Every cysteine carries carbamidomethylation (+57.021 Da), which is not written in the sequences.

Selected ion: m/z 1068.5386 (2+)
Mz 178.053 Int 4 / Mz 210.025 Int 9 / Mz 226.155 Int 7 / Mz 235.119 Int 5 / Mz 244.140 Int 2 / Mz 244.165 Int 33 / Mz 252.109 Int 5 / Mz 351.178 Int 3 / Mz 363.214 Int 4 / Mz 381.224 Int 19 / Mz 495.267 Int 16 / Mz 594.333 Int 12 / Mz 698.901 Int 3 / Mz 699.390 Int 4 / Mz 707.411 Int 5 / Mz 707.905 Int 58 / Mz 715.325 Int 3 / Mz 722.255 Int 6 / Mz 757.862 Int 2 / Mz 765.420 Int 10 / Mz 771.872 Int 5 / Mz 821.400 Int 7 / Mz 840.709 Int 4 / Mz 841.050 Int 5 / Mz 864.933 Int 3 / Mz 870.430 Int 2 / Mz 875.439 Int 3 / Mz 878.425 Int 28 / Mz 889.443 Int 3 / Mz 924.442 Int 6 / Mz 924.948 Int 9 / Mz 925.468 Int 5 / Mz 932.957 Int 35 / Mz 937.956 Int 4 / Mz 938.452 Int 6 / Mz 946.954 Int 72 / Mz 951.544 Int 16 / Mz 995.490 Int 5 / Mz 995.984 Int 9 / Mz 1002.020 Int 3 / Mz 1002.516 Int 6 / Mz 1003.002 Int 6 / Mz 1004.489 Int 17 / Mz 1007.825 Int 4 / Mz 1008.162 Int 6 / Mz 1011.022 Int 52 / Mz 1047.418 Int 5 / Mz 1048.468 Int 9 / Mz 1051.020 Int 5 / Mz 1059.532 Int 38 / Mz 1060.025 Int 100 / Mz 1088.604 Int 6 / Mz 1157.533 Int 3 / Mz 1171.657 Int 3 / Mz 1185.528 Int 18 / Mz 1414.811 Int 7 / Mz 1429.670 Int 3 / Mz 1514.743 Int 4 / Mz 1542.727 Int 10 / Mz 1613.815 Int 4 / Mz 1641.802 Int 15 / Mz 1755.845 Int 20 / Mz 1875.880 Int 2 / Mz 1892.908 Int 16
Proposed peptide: DGSAFEDGLRHPFIVNHPK (confident, 99%)
Theoretical neutral mass: 2135.0548 Da
Precursor mass error: +3.7 ppm
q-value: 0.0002
Taxon: Homo sapiens
Order taken from the database: G2-E6, G8-R10, P12-F13
Matched peaks: y_2 = 244.165, y_3 = 381.224, y_4 = 495.267, y_5 = 594.333, y_6 = 707.411, y_8 = 951.544, y_9 = 1088.604, y_12 = 1414.811, y_12 2+ = 707.905, y_13 2+ = 765.420, y_18 2+ = 1011.022, b_7 = 722.255, b_10 = 1048.468, b_11 = 1185.528, b_13 = 1429.670, b_13 2+ = 715.325, b_14 = 1542.727, b_14 2+ = 771.872, b_15 = 1641.802, b_15 2+ = 821.400, b_16 = 1755.845, b_16 2+ = 878.425, b_17 = 1892.908, b_17 2+ = 946.954, b_18 2+ = 995.490, y_2-H2O = 226.155, y_3-H2O = 363.214, y_12-NH3 2+ = 699.390, y_18-H2O 2+ = 1002.020, y_18-NH3 2+ = 1002.516, b_17-NH3 = 1875.880, b_17-H2O 2+ = 937.956, b_17-NH3 2+ = 938.452, a_11 = 1157.533, a_14 = 1514.743, a_15 = 1613.815, parent-H2O 2+ = 1059.532, parent-NH3 2+ = 1060.025, int. HP = 235.119, int. NH = 252.109, int. VNH = 351.178, b_18 2+ iso1 = 995.984

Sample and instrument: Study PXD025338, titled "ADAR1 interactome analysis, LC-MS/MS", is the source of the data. The analysed material came from Homo sapiens. The sample: strain: HEK-293T; material: cells. Digestion enzyme: trypsin. The spectra come from Q Exactive, and fragmentation was by HCD.